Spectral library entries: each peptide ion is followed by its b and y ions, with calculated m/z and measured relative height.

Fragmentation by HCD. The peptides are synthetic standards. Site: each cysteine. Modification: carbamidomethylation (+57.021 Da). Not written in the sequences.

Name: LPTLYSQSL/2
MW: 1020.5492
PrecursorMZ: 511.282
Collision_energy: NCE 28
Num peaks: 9
132.10 90 y1
211.14 12 b2
219.13 100 y2
312.19 22 b3
425.28 23 b4
588.34 44 b5
675.37 19 b6
803.43 39 b7
890.46 32 b8

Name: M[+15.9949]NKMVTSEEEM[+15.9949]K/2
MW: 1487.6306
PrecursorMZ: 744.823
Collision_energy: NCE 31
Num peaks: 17
147.11 28 y1
262.09 50 b2
294.15 57 y2
390.18 46 b3
423.19 18 y3
521.22 65 b4
552.23 32 y4
614.28 27 y10++
620.29 48 b5
721.34 15 b6
768.31 32 y6
869.36 99 y7
968.42 100 y8
1066.45 13 b9
1099.46 94 y9
1195.50 30 b10
1227.56 26 y10

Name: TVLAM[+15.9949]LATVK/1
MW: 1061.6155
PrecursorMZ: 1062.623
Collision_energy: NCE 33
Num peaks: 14
147.11 28 y1
201.12 78 b2
246.18 19 y2
314.21 87 b3
347.23 67 y3
385.24 100 b4
418.27 82 y4
531.35 73 y5
532.28 63 b5
645.36 36 b6
678.39 24 y6
716.40 18 b7
749.42 19 y7
862.51 15 y8

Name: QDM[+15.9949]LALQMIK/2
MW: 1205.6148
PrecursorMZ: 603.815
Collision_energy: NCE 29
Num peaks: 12
147.11 53 y1
244.09 19 b2
260.20 27 y2
391.13 7 b3
391.24 29 y3
519.30 33 y4
632.38 74 y5
688.33 5 b6
703.42 100 y6
816.50 46 y7
947.43 6 b8
963.54 22 y8